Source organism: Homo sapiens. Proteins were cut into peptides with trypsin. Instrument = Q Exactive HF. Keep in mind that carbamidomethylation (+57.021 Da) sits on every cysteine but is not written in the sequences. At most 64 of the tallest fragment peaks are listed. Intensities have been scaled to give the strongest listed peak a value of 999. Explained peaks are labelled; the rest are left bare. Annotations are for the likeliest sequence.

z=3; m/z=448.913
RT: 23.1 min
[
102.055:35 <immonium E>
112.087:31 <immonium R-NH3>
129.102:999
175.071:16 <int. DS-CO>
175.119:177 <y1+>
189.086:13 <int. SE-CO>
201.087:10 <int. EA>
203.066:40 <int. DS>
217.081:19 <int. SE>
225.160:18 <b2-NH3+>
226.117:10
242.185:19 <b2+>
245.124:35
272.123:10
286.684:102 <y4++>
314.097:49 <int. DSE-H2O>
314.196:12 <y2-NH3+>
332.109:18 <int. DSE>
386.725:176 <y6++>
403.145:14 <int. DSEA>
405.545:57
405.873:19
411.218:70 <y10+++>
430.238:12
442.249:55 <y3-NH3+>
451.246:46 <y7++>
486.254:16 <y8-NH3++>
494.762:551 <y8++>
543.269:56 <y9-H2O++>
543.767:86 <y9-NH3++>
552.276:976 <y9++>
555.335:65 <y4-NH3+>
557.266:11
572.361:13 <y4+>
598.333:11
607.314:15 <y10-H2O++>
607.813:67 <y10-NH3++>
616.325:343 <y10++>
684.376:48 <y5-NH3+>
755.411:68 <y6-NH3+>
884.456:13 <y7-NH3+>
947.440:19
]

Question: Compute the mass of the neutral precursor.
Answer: Take the m/z, subtract 1.00728, multiply what remains by 3, and you get 1343.717 Da.

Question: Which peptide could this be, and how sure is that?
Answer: LKDSEAELQRR (prob. 0.99)